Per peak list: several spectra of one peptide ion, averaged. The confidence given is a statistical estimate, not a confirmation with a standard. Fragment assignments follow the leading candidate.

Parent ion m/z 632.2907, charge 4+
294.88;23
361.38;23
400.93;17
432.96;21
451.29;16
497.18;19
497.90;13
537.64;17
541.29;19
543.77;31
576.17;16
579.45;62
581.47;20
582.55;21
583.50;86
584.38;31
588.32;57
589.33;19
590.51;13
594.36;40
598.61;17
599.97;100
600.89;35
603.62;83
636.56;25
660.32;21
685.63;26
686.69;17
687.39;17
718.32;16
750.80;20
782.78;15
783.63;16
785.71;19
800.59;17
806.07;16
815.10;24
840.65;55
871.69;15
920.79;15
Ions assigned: 451.29 y3 | 588.32 y4 | 294.88 y4 2+ | 687.39 y5 | 800.59 y6 | 400.93 y6 2+ | 718.32 y11 2+ | 782.78 y12 2+ | 840.65 y13 2+ | 685.63 b11 2+ | 541.29 b5-H3PO4 | 432.96 b8-H3PO4 2+ | 497.18 b9-H3PO4 2+ | 815.10 b14-H3PO4 2+ | 543.77 b14-H3PO4 3+ | 871.69 b15-H3PO4 2+ | 920.79 b15 2+ or b16-H3PO4 2+ | 589.33 y4 M+1
ID: IS(ph)RDSAHDEYDNKDLVHIYR, probability 0.50; else ISRDS(ph)AHDEYDNKDLVHIYR, probability 0.45

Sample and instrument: The specimen is from Plasmodium falciparum. Fragmentation = CID. Fragment tolerance: 0.5 m/z.